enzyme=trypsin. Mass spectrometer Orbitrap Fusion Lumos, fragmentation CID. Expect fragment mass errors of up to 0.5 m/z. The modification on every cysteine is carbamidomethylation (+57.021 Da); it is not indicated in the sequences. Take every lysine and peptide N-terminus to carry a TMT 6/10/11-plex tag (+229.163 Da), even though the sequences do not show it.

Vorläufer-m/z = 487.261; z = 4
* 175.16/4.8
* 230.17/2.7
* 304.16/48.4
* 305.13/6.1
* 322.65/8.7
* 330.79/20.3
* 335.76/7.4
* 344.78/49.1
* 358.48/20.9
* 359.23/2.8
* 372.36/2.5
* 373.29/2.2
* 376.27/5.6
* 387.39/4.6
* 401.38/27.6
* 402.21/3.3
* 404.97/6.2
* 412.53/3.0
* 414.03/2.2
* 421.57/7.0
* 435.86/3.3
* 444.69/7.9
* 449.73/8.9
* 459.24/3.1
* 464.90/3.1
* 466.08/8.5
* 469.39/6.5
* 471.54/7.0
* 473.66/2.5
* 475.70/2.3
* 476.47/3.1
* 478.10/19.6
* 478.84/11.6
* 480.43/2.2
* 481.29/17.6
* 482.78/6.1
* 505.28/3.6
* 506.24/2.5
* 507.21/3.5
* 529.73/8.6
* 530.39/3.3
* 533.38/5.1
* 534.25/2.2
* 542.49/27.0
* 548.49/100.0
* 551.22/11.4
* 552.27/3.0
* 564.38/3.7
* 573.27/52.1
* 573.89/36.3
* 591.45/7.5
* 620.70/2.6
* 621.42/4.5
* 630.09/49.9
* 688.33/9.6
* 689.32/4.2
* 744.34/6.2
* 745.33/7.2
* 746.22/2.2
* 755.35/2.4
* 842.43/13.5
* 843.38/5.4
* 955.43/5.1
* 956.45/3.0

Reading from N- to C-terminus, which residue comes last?
The residue is arginine (R).

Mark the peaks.
175.16: y1 +R; 304.16: y2 +E; 529.73: y9^2; 551.22: b3 +GYT; 480.43: b7^2; 548.49: b13^3; 344.78: b4^2 or y5^2; 401.38: b5^2 or y6^2; 466.08: y7^2 or y12^3; 573.27: y10^2 or b9^2; 630.09: y11^2 or b10^2; 688.33: y5 or b4; 552.27: b3 13C

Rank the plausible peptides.
GYTHLSAGELLRDER [confident, 99%]

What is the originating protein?
UMP-CMP kinase (Cmpk1, Q4KM73), residues 28 to 42.

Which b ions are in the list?
b3, b7 and b13.

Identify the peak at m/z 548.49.
The peak at m/z 548.49 belongs to b13^3, i.e. the first 13 residues (GYTHLSAGELLRD), charge 3+.

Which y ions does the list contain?
y1, y2 and y9.